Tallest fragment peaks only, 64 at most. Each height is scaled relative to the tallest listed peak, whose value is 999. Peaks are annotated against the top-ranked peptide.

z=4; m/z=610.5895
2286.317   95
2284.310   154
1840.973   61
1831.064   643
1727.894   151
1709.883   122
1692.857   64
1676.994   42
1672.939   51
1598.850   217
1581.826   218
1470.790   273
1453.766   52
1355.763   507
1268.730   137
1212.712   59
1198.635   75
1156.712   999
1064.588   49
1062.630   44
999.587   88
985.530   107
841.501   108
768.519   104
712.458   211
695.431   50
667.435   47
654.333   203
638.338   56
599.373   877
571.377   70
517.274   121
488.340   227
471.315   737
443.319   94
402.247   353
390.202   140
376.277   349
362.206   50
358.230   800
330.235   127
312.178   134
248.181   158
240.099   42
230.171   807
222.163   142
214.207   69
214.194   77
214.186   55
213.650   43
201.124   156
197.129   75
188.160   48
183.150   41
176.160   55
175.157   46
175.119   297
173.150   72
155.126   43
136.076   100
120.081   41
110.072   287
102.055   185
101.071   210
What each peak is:
101.07,immonium Q
102.06,immonium E
110.07,immonium H
175.12,y1
201.12,internal SL
230.17,intact tag
330.24,a1
358.23,b1
402.25,y3
443.32,a2
471.32,b2
517.27,y4
571.38,a3
599.37,b3
654.33,y5
695.43,b4-NH3
712.46,b4
841.50,b5
1268.73,y9
1355.76,y10
1453.77,y11-NH3
1470.79,y11
1581.83,y12-NH3
1598.85,y12
1672.94,b11
1709.88,y13-H2O
1727.89,y13
1840.97,y14
Proposed peptide: (+229.16)-QIQLEQDSGK(+229.16)SLHDNLR
Estimated confidence: very high
PTMs: a TMT 6/10/11-plex tag on the N-terminus and a TMT 6/10/11-plex tag on K10
Theoretical neutral mass: 2438.3283 Da
Precursor mass error: +0.2 ppm
Matched intensity: 62%

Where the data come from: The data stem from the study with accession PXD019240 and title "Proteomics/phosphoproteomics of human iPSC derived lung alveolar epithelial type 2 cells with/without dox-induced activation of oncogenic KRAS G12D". The sample material stems from Homo sapiens. Experimental condition: strain: iPSC line with NKX2-1 GFP and SFTPC tdTomato reporters; material: iPSC-derived alveolar epithelial type 2 cells; genotype: doxycycline-inducible KRAS G12D in AAVS1; extract: whole proteome; tmt mix: doxycycline vs vehicle. Digest: trypsin. Note that the instrument was Q Exactive HF-X. Fragment peaks have been charge-reduced to 1+ wherever their charge could be determined.